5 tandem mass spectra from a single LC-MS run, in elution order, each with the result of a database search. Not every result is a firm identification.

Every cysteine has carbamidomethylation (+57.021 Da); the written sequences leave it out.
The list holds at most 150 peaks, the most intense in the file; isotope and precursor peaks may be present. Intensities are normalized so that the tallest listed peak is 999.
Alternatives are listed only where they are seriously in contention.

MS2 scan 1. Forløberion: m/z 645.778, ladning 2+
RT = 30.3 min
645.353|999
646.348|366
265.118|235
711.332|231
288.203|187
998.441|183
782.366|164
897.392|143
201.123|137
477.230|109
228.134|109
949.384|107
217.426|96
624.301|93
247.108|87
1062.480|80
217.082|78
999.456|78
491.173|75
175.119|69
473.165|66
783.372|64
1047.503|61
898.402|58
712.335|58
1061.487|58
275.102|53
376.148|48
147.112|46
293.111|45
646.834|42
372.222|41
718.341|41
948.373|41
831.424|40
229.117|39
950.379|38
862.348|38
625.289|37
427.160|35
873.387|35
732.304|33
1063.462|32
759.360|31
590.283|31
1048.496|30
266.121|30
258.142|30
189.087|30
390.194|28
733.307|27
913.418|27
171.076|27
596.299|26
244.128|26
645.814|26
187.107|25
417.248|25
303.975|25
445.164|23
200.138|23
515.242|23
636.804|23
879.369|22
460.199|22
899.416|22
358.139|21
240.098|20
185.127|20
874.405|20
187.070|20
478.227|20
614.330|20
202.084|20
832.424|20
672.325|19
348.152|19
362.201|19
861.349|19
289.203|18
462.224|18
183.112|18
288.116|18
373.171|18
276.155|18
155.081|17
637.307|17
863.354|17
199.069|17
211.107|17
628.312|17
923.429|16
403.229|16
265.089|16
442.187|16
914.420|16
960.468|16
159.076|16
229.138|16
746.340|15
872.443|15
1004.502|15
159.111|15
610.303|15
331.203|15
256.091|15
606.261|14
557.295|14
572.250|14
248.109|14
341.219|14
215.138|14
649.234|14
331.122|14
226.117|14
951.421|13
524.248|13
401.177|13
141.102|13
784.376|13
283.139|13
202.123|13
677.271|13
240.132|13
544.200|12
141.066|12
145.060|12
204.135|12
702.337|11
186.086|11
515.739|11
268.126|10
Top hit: EYTDASFSNQ(+0.98)K - confident
Modifications: deamidation on Q10; Elemental formula: C55H79N13O23; Explained intensity: 29%; Species: Bos taurus
Fragment annotation: 265.118 is a2, 711.332 is y6, 998.441 is y9, 782.366 is y7, 897.392 is y8, 477.230 is y4, 624.301 is y5, 491.173 is b4-H2O, 783.372 is y7 iso1, 898.402 is y8 iso1, 712.335 is y6 iso1, 275.102 is b2-H2O, 376.148 is b3-H2O, 147.112 is y1, 293.111 is b2, 266.121 is a2 iso1, 258.142 is y2-H2O, 390.194 is y3, 879.369 is y8-H2O, 460.199 is y4-NH3, 288.116 is int(TDA), 373.171 is y3-NH3, 276.155 is y2, 572.250 is y10-H2O(2+), 331.122 is int(SNQ(+0.98)), 784.376 is y7 iso2

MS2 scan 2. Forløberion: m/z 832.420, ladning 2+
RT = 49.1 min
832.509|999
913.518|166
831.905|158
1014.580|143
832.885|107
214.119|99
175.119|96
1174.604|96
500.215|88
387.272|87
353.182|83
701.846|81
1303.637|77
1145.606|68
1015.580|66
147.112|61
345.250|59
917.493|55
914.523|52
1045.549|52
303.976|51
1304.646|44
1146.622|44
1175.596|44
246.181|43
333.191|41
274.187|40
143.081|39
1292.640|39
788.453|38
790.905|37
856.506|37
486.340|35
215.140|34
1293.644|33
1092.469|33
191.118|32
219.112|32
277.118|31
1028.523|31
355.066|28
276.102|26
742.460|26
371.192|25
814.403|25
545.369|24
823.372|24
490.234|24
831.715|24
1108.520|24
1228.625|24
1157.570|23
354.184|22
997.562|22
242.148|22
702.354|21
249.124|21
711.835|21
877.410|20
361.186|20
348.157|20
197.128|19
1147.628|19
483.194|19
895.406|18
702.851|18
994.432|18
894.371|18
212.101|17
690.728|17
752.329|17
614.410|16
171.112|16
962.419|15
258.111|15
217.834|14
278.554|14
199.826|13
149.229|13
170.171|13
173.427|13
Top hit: EIQM(+15.99)MTGNQQVLVR picked at isotope +1 - confident
Modifications: oxidation on M4; Elemental formula: C68H119N21O23S2; Explained intensity: 32%; Species: Bos taurus
Fragment annotation: 913.518 is y8, 1014.580 is y9, 175.119 is y1, 500.215 is b4-H2O, 387.272 is y3, 353.182 is b3-H2O, 701.846 is y12-H2O(2+), 1145.606 is y10, 1015.580 is y9 iso1, 914.523 is y8 iso1, 274.187 is y2, 1292.640 is y11, 856.506 is y7, 486.340 is y4, 215.140 is a2, 1293.644 is y11 iso1, 276.102 is int(QM(+15.99)), 742.460 is y6, 371.192 is b3, 354.184 is b3-H2O iso1, 997.562 is y9-NH3, 242.148 is int(IQ), 702.354 is y12-H2O(2+) iso1, 702.851 is y12-H2O(2+) iso2, 614.410 is y5
Looks chimeric with: AAAFEEQENETVVVK/2 at m/z 832.41, with 143.081 is b2, 147.112 is y1, 214.119 is b3, 246.181 is y2, 345.250 is y3, 361.186 is b4, 545.369 is y5, 788.453 is y7, 917.493 is y8, 1045.549 is y9, 1303.637 is y11

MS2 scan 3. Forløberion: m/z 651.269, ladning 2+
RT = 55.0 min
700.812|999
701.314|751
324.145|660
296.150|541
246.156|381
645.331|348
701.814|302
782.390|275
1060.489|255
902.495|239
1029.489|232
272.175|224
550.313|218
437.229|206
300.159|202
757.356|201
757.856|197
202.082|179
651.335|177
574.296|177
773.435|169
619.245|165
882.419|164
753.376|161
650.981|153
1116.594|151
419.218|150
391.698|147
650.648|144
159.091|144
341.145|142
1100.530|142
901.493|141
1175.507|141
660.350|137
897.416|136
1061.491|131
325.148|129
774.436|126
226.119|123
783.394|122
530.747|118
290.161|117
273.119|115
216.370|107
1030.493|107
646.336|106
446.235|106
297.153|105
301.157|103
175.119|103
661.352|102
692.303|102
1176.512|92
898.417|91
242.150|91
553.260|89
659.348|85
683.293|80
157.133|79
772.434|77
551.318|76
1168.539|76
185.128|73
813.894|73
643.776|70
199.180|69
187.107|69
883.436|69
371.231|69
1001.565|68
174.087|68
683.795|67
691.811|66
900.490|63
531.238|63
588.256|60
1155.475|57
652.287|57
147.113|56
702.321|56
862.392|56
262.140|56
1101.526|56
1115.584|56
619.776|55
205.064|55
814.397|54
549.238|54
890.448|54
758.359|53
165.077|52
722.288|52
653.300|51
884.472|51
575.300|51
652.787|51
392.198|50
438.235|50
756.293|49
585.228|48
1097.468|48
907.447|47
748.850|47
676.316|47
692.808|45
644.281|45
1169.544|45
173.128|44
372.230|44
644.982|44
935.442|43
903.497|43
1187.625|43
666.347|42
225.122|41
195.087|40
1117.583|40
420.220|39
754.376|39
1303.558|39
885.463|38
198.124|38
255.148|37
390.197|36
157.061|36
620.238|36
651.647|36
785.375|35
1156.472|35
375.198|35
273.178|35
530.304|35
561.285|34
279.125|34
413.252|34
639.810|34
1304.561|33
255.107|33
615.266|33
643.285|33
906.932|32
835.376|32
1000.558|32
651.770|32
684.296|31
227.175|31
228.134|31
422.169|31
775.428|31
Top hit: GM(+15.99)FDLHYCDK - doubtful
Fragment annotation: 147.113 is y1, 262.140 is y2, 205.064 is b2, 549.238 is y8(2+), 722.288 is y5, 653.300 is b6-CH4SO, 585.228 is y4, 1097.468 is y8, 835.376 is y6, 422.169 is y3

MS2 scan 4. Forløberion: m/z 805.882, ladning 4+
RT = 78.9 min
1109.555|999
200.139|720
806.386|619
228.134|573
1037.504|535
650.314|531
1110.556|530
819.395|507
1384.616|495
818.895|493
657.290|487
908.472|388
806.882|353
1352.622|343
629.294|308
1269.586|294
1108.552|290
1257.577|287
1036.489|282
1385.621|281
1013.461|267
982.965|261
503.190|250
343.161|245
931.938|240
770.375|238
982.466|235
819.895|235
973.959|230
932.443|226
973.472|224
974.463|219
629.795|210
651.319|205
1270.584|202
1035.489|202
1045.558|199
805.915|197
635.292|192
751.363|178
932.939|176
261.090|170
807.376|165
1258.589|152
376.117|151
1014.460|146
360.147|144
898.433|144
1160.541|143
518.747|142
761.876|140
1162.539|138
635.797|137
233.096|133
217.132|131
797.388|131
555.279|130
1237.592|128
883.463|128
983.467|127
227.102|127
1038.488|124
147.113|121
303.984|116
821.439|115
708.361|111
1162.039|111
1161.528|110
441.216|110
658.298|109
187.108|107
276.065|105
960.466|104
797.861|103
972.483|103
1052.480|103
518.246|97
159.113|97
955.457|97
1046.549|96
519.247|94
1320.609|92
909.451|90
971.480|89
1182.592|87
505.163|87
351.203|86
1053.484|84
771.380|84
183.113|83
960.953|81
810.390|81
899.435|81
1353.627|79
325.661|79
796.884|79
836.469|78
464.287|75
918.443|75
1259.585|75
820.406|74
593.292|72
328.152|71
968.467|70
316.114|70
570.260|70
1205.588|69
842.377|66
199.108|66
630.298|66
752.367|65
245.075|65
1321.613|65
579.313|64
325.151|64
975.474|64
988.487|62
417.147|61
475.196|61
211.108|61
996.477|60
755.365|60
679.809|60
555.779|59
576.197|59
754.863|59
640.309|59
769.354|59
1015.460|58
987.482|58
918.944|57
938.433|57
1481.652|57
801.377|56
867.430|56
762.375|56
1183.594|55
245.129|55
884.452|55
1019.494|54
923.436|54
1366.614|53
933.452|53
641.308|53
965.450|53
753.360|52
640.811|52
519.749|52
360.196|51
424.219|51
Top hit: GAGGALFVHRDTPENNPETPFDFTPENYK - fairly confident
Modifications: none; Elemental formula: C144H206N38O47; Explained intensity: 30%; Species: Bos taurus
Fragment annotation: 650.314 is y5, 819.395 is b16(2+) iso1, 818.895 is b16(2+), 629.294 is y10(2+), 1257.577 is y10, 1013.461 is y8, 982.965 is b19(2+) iso1, 931.938 is b18(2+), 982.466 is b19(2+), 819.895 is b16(2+) iso2, 973.959 is b19-NH3(2+), 932.443 is b18(2+) iso1, 973.472 is b19-H2O(2+), 974.463 is b19-NH3(2+) iso1, 629.795 is y10(2+) iso1, 651.319 is y5 iso1, 751.363 is y6, 932.939 is b18(2+) iso2, 1258.589 is y10 iso1, 1014.460 is y8 iso1, 898.433 is y7, 1160.541 is y9, 761.876 is b15(2+), 983.467 is b19(2+) iso2, 147.113 is y1, 1182.592 is b12, 810.390 is b16-NH3(2+), 899.435 is y7 iso1, 325.661 is y5(2+), 1259.585 is y10 iso2, 328.152 is int(TPE), 630.298 is y10(2+) iso2, 752.367 is y6 iso1, 679.809 is y11(2+), 1015.460 is y8 iso2, 801.377 is precursor-H2O(4+), 867.430 is b17(2+), 762.375 is b15(2+) iso1, 1183.594 is b12 iso1, 923.436 is b18-NH3(2+), 753.360 is b15-NH3(2+), 424.219 is y3

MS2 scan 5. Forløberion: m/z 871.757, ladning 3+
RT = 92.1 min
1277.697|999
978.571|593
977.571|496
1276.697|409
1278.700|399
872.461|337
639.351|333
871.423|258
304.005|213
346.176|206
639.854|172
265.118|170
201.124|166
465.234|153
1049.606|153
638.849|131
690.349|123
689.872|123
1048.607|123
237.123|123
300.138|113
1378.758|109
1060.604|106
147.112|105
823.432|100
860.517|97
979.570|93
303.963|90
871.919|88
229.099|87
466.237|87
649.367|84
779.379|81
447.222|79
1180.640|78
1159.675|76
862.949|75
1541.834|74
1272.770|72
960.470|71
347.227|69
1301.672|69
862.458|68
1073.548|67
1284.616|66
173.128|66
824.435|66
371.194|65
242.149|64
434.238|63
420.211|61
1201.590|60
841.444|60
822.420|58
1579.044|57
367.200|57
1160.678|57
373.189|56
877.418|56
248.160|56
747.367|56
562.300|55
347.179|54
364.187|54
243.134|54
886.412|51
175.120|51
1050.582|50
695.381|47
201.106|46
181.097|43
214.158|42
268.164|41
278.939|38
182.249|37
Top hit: QLAAVTEQPFQNGFEEM(+15.99)IQWTK picked at isotope +2 - leaning / QLAAVTEQPFQN(+0.98)GFEEM(+15.99)IQWTK picked at isotope +1 - doubtful
Deamidation and a 13C precursor both add about 1 Da.
Species: Bos taurus
Fragment annotation for the first candidate: 147.112 is y1, 823.432 is b8-H2O, 1284.616 is y10, 824.435 is b8-H2O iso1, 242.149 is b2, 434.238 is y3, 841.444 is b8, 822.420 is y6, 367.200 is b4-NH3, 248.160 is y2, 562.300 is y4, 695.381 is b7-H2O, 214.158 is a2

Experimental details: Taxon: Bos taurus. Recorded for this sample: material: testes parenchyma. Digested with trypsin. Instrument used: Q Exactive. Fragmentation used: HCD.